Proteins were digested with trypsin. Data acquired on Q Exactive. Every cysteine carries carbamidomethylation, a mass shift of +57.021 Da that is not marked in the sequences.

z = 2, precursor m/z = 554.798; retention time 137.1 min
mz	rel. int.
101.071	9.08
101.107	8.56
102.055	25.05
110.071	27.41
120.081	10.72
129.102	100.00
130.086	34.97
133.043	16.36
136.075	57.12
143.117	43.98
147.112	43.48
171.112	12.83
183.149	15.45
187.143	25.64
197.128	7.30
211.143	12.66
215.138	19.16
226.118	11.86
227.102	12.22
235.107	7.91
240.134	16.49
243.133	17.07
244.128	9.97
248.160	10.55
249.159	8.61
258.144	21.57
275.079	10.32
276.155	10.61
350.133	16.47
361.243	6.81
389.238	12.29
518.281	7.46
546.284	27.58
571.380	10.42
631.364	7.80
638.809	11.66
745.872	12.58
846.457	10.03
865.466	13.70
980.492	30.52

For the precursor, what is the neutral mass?
Taking the proton mass 1.00728 off the m/z and then multiplying by 2 gives 1107.581 Da.

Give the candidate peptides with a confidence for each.
1) KDAYLELEK (confidence 0.99)

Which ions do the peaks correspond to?
| m/z | ion |
|---|---|
| 129.102 | y1-H2O |
| 136.075 | immonium Y |
| 147.112 | y1 |
| 130.086 | y1-NH3 |
| 980.492 | y8 |
| 546.284 | prec-NH3 2+ |
| 102.055 | immonium E |
| 258.144 | y2-H2O |
| 215.138 | internal-LE-CO |
| 243.133 | internal-LE |
| 350.133 | internal-DAY |
| 865.466 | y7 |
| 389.238 | y3 |
| 227.102 | b2-NH3 |
| 226.118 | b2-H2O |
| 276.155 | y2 |
| 244.128 | b2 |
| 101.107 | a1 |
| 235.107 | internal-AY |
| 631.364 | y5 |
| 518.281 | y4 |

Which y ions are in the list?
y1, y2, y3, y4, y5, y7 and y8.

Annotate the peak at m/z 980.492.
mz=980.492; ion=y8; description=the last 8 residues (DAYLELEK), charge 1+